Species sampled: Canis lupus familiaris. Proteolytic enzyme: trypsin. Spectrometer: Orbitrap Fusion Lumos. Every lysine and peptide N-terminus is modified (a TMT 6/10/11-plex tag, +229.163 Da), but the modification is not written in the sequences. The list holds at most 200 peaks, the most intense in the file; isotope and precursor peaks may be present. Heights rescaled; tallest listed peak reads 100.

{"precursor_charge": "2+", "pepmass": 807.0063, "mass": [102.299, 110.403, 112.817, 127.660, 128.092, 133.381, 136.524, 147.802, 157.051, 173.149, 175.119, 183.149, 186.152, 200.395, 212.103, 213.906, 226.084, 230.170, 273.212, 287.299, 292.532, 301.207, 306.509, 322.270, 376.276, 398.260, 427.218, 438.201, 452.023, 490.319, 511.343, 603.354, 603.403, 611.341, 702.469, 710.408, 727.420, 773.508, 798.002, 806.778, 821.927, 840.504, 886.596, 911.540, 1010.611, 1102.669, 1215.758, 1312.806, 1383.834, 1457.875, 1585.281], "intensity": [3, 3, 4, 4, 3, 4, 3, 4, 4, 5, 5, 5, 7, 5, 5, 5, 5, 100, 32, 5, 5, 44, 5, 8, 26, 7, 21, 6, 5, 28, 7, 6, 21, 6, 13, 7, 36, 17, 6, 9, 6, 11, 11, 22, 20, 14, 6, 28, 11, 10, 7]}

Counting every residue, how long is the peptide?
Length: 11 residues.

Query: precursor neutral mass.
1611.998 Da; that is (m/z − 1.00728) times 2.

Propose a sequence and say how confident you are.
APITDIAVINK, 0.99

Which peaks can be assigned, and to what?
- y1 +K, 376.276
- y2 +N, 490.319
- y3 +I, 603.403
- y4 +V, 702.469
- y5 +A, 773.508
- y6 +I, 886.596
- y8 +TD, 1102.669
- y9 +I, 1215.758
- y10 +P, 1312.806
- b1 +A, 301.207
- b2 +P, 398.260
- b3 +I, 511.343
- b5 +TD, 727.420
- b6 +I, 840.504
- b7 +A, 911.540
- b8 +V, 1010.611
- a1, 273.212
- prec-H2O++, 798.002
- int PITD, 427.218
- int PITDIA, 611.341
- whole tag, 230.170

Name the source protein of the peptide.
DENN domain containing 4C (A0A8C0MFE4), residues 55 to 65; it is shared, with other genes numbering 4.

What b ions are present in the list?
b1, b2, b3, b5, b6, b7 and b8.